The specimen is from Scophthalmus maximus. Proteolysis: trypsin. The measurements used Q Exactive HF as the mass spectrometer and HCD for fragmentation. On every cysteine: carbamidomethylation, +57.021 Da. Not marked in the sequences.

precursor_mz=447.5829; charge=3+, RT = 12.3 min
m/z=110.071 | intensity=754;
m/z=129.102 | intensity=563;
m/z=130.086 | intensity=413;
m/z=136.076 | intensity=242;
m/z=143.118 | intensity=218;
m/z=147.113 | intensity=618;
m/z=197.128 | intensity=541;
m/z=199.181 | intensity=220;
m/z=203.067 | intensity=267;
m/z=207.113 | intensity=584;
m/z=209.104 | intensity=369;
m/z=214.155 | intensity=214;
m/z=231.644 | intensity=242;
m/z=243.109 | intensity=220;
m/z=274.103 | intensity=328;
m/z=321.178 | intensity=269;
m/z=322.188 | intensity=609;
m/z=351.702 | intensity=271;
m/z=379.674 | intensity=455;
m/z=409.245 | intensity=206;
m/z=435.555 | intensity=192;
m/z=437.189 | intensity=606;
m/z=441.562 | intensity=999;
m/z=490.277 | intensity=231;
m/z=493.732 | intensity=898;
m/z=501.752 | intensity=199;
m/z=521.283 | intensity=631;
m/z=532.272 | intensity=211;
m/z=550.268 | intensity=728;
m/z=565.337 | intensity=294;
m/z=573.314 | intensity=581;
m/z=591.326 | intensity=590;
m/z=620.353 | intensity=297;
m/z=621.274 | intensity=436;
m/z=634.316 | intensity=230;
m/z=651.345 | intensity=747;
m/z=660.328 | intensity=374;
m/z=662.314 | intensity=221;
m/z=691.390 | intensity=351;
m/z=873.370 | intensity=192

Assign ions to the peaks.
110.071 -> imm H, 129.102 -> y1-H2O, 130.086 -> y1-NH3, 136.076 -> imm Y, 147.113 -> y1, 322.188 -> b3, 409.245 -> y3, 490.277 -> b5, 573.314 -> b6-H2O, 591.326 -> b6, 634.316 -> y5-NH3, 651.345 -> y5

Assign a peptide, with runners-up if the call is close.
LAHPATVNQYVK 0.99

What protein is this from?
trypsin (LOC118313152, A0A2U9AXA6), residues 113 to 124 (other genes whose proteins hold it: 1).